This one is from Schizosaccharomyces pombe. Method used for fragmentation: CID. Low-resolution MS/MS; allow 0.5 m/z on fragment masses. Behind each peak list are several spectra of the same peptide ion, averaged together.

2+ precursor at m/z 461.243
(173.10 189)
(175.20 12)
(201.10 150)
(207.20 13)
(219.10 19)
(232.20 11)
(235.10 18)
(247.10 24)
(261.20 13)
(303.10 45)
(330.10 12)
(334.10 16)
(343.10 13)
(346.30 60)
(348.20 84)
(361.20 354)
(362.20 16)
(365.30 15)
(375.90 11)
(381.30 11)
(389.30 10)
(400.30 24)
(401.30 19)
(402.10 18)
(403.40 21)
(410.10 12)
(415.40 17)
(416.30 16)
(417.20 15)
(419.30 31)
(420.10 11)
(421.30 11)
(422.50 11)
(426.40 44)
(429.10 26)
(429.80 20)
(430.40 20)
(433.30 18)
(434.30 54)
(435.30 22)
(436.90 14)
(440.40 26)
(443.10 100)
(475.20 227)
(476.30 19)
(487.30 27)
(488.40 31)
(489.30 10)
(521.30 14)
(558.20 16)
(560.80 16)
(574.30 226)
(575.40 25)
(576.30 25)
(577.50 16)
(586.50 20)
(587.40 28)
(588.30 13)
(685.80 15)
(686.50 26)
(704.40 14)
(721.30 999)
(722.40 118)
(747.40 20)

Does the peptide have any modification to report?
None.

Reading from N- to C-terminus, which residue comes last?
R, that is, arginine.

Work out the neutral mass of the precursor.
920.471 Da, the result of (m/z minus 1.00728) times 2.

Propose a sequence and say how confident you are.
SIFVENGR
Confidence in the match: 0.99
Also possible: none found

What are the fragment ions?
{"346.30": "y3", "475.20": "y4", "574.30": "y5", "721.30": "y6", "361.20": "y6 2+", "201.10": "b2", "348.20": "b3", "576.30": "b5", "747.40": "b7", "173.10": "a2", "419.30": "a4", "476.30": "y4 iso1", "575.40": "y5 iso1", "722.40": "y6 iso1"}